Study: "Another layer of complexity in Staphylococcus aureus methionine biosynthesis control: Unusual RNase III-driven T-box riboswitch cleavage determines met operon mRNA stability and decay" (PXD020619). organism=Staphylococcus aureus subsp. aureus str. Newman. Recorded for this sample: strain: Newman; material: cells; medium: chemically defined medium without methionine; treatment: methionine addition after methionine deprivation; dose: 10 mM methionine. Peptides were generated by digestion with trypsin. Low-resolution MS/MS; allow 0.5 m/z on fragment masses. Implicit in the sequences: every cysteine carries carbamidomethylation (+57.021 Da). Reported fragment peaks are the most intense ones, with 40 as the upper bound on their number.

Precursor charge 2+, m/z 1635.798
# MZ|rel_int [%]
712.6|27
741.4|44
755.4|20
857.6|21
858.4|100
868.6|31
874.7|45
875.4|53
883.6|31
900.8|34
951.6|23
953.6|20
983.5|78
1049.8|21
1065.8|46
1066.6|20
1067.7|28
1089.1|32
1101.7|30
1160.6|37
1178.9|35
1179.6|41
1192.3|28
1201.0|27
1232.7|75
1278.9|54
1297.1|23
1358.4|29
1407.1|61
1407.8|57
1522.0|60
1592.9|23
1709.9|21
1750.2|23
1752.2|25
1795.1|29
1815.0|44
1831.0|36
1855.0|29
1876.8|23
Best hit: QYINGEWVESNSNETIEVINPATEEVIGK(+8.01)
Probability correct: 70%
Other possibilities: other, 30%
Peak identities: b7-NH3 = 874.7; y9 = 951.6; y10 = 1065.8; y10+i = 1066.6; y20-H2O²⁺ = 1067.7; b9-H2O = 1101.7; y11 = 1178.9; y13 = 1407.1; b12 = 1407.8; b13 = 1522.0; y16 = 1750.2; b15 = 1752.2